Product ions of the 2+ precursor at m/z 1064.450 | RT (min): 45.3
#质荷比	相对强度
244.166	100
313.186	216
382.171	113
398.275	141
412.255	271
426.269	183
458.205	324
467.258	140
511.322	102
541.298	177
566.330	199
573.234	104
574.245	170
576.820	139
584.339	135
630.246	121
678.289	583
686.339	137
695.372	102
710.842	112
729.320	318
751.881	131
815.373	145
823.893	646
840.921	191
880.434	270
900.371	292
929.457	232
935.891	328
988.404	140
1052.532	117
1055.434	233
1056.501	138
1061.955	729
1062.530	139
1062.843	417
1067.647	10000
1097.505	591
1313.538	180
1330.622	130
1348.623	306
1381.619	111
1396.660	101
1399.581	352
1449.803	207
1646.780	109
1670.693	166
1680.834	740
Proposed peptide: WAAEN[Deamidated]GVSGDYDALC[Carbamidomethyl]QNEK
Posterior probability: 90%
Alternatives: none
Formula: C89H130N24O35S | Matched intensity: 14% | Cleavages seen: 8 of 18 | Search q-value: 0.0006 | Neutral mass: 2126.885 Da | Order not shown by the fragments: W1-A2, S8-D10, Y11-L14, C15-K19
Fragment matches: 458.205 [b4], 573.234 [b5], 630.246 [b6], 678.289 [y5], 729.320 [b7], 900.371 [y16^2], 935.891 [y17^2], 988.404 [b10], 1055.434 [precursor-H2O^2], 1399.581 [y12], 1670.693 [y15]

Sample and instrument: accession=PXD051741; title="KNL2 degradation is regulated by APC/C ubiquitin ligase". The analysed material came from Arabidopsis thaliana. Recorded for this sample: extract: IgG bead affinity purification, in-gel tryptic digest. enzyme=trypsin. The instrument used was maXis.